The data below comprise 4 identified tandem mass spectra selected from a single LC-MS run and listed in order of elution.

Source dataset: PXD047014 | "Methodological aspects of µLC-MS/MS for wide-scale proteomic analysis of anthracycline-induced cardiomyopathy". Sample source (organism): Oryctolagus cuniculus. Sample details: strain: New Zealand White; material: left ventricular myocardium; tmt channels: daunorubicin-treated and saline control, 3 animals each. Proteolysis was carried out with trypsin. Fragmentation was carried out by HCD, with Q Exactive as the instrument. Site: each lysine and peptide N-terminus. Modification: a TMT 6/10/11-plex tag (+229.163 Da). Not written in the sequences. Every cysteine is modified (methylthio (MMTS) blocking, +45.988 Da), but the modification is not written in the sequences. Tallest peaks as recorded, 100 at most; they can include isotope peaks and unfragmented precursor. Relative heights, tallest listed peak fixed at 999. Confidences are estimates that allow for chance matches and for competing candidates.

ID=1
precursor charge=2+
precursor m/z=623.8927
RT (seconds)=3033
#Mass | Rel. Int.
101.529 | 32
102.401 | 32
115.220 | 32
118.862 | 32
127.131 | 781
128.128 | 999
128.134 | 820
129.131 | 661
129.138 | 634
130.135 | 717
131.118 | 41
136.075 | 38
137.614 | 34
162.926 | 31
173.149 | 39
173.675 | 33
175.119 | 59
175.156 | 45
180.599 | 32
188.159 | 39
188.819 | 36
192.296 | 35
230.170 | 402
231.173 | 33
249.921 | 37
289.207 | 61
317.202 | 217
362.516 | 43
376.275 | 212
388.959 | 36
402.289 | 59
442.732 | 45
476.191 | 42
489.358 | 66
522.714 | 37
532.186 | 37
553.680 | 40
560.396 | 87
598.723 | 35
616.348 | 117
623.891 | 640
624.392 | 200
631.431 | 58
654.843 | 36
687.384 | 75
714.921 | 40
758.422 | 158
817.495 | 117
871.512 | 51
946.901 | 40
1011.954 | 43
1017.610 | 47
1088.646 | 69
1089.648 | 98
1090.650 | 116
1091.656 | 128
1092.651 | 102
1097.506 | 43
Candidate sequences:
  SIGEAALK | very strong
Matched intensity: 81%
Peak labels:
| m/z | ion |
|---|---|
| 376.275 | y1 |
| 489.358 | y2 |
| 560.396 | y3 |
| 631.431 | y4 |
| 817.495 | y6 |
| 317.202 | b1 |
| 616.348 | b4 |
| 687.384 | b5 |
| 758.422 | b6 |
| 871.512 | b7 |
| 289.207 | a1 |
| 402.289 | a2 |
| 623.891 | precursor^2 |
| 230.170 | intact tag |
| 127.131 | tag reporter |
| 128.128 | tag reporter |
| 128.134 | tag reporter |
| 129.131 | tag reporter |
| 129.138 | tag reporter |
| 130.135 | tag reporter |
| 231.173 | intact tag+i |
| 624.392 | precursor^2+i |

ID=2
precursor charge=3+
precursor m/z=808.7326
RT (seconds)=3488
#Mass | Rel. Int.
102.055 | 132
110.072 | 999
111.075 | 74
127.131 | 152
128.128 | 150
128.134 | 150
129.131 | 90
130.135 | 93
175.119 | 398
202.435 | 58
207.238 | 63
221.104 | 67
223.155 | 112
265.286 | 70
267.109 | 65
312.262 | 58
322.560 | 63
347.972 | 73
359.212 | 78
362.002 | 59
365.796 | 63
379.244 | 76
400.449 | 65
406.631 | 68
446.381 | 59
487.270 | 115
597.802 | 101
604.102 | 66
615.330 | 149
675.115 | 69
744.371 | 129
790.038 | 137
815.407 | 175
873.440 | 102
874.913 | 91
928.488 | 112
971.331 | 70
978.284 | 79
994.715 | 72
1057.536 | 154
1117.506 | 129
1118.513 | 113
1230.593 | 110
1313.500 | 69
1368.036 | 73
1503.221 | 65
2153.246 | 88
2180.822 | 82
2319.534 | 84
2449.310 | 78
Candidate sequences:
  EQQEAIEHIDEVQNEIDR | very strong
Matched intensity: 64%
Peak labels:
| m/z | ion |
|---|---|
| 175.119 | y1 |
| 873.440 | y7 |
| 1117.506 | y9 |
| 1230.593 | y10 |
| 359.212 | b1 |
| 487.270 | b2 |
| 615.330 | b3 |
| 744.371 | b4 |
| 815.407 | b5 |
| 928.488 | b6 |
| 1057.536 | b7 |
| 597.802 | b8^2 |
| 267.109 | internal EH |
| 102.055 | imm. E |
| 110.072 | imm. H |
| 127.131 | tag reporter |
| 128.128 | tag reporter |
| 128.134 | tag reporter |
| 129.131 | tag reporter |
| 130.135 | tag reporter |
| 111.075 | imm. H+i |
| 1118.513 | y9+i |

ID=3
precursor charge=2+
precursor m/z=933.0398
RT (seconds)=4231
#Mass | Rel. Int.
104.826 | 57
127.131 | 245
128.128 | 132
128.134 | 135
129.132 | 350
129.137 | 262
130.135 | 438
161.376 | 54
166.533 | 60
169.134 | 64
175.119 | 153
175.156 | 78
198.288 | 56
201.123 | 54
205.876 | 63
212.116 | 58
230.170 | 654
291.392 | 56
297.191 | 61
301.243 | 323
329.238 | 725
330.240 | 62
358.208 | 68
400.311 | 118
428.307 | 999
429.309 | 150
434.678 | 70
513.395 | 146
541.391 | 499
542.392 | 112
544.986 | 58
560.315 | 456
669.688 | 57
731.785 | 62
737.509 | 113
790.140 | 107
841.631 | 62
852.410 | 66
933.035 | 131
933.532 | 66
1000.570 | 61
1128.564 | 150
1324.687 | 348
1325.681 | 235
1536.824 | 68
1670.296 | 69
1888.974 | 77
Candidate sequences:
  VVIPVPAGVEDGQTVR | strong
Matched intensity: 85%
Peak labels:
| m/z | ion |
|---|---|
| 175.119 | y1 |
| 560.315 | y5 |
| 1128.564 | y11 |
| 1324.687 | y13 |
| 1536.824 | y15 |
| 329.238 | b1 |
| 428.307 | b2 |
| 541.391 | b3 |
| 737.509 | b5 |
| 358.208 | y3-NH3 |
| 301.243 | a1 |
| 400.311 | a2 |
| 513.395 | a3 |
| 933.035 | precursor^2 |
| 201.123 | internal TV |
| 230.170 | intact tag |
| 127.131 | tag reporter |
| 128.128 | tag reporter |
| 128.134 | tag reporter |
| 129.132 | tag reporter |
| 129.137 | tag reporter |
| 130.135 | tag reporter |
| 330.240 | b1+i |
| 429.309 | b2+i |
| 542.392 | b3+i |
| 933.532 | precursor^2+i |
| 1325.681 | y13+i |

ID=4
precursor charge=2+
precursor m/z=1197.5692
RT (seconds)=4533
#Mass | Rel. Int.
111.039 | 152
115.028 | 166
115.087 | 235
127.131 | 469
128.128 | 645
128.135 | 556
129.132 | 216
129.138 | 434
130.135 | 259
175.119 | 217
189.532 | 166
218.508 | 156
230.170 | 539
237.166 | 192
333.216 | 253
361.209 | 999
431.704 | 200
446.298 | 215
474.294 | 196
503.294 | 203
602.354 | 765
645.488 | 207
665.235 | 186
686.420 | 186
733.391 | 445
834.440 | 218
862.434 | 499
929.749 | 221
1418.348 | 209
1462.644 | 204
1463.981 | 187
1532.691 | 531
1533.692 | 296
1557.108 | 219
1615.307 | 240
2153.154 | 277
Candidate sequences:
  MIQMEPQFGGAPCPETVQR | strong
Matched intensity: 70%
Peak labels:
| m/z | ion |
|---|---|
| 175.119 | y1 |
| 503.294 | y4 |
| 1532.691 | y14 |
| 361.209 | b1 |
| 474.294 | b2 |
| 602.354 | b3 |
| 733.391 | b4 |
| 862.434 | b5 |
| 333.216 | a1 |
| 446.298 | a2 |
| 834.440 | a5 |
| 230.170 | intact tag |
| 127.131 | tag reporter |
| 128.128 | tag reporter |
| 128.135 | tag reporter |
| 129.132 | tag reporter |
| 129.138 | tag reporter |
| 130.135 | tag reporter |
| 1533.692 | y14+i |